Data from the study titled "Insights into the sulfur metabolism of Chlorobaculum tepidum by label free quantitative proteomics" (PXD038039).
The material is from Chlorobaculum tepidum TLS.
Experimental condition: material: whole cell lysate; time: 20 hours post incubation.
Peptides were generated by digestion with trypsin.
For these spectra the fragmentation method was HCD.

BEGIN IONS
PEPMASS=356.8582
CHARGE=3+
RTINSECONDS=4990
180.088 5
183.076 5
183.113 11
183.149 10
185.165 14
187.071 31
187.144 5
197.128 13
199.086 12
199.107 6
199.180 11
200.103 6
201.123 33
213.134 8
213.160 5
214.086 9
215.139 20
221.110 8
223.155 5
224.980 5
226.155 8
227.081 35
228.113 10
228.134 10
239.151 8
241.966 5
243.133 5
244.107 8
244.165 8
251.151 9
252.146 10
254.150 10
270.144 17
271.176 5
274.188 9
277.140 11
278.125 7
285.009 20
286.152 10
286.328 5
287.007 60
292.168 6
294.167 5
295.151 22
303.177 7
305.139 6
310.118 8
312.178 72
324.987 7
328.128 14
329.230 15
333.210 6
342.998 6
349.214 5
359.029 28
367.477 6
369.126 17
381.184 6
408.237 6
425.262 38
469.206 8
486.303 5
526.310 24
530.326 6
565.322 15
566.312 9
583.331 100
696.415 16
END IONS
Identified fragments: 213.134 = y3++, 244.107 = b2, 292.168 = y5++, 294.167 = y2-H2O, 295.151 = y2-NH3, 312.178 = y2, 408.237 = y3-NH3, 425.262 = y3, 526.310 = y4, 565.322 = y5-H2O, 583.331 = y5, 696.415 = y6
First choice: WGEIGTLHR
How sure: high
Modified residues: none
Molecular formula: C48H73N15O13
Calculated monoisotopic mass: 1067.5512 Da
Precursor error: +1.4 ppm
Intensity explained: 34%
Cleavages seen: 6 of 8
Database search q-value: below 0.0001
Protein: L-cysteine S-thiosulfotransferase subunit SoxA (soxA, Q8KDM7)
Protein positions: 234-242
Organism: Chlorobaculum tepidum
Order not fixed by the main ion series: W1-G2, H8-R9